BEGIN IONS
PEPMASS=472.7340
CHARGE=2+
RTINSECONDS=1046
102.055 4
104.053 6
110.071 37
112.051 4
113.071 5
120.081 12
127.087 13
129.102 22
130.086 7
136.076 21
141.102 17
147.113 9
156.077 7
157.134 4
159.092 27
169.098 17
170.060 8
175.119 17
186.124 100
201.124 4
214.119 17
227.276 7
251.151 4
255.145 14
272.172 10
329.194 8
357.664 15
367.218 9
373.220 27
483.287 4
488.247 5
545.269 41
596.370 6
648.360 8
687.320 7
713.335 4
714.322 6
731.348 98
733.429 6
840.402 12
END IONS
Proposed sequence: NVWGDTPR
Chance of being right: 0.99
Next best: n/a
Modified residues: none
Molecular formula: C41H61N13O13
Theoretical neutral mass: 943.4512 Da
Mass error: +2.4 ppm
Matched intensity: 59%
Bond coverage: 6 of 7
Peak labels:
175.119,y1
272.172,y2
373.220,y3
488.247,y4
545.269,y5
731.348,y6
214.119,b2
255.145,y2-17
713.335,y6-18
714.322,y6-17
357.664,y6-17(2+)
186.124,a2
159.092,immonium W

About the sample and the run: The proteins were cleaved with trypsin. Fragmentation | HCD.